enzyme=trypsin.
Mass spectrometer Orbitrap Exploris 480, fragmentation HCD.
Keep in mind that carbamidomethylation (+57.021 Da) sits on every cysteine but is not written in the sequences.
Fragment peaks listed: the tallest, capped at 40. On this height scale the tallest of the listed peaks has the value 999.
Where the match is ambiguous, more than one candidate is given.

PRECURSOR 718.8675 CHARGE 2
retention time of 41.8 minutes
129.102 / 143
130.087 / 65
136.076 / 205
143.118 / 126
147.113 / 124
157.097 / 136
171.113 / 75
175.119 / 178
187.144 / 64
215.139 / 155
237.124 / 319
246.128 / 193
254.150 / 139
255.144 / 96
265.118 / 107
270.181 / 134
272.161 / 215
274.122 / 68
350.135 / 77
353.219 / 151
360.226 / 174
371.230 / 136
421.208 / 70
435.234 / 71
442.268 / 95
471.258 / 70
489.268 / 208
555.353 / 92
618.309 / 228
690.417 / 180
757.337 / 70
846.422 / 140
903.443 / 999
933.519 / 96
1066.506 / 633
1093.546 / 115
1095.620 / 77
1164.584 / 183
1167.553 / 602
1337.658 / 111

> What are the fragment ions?
147.113 y_1 | 360.226 y_3 | 489.268 y_4 | 618.309 y_5 | 846.422 y_7 | 903.443 y_8 | 1066.506 y_9 | 1167.553 y_10 | 1337.658 y_12 | 157.097 b_2 | 270.181 b_3 | 371.230 b_4 | 130.087 y_1-NH3 | 471.258 y_4-H2O | 353.219 b_4-H2O | 129.102 a_2 | 143.118 internal-GI-CO | 171.113 internal-GI | 187.144 internal-IT-CO | 215.139 internal-IT | 237.124 internal-TY-CO | 254.150 internal-GIT-H2O | 265.118 internal-TY | 272.161 internal-GIT | 350.135 internal-YGE | 136.076 imm(Y)

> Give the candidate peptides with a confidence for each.
VGITYGEVEENVK - 0.99
Likely interfering peptide: CLACGTQLVYPR [z=2] - 175.119 y_1 | 274.122 b_2 | 435.234 y_3 | 933.519 y_8 | 1093.546 y_9 | 1164.584 y_10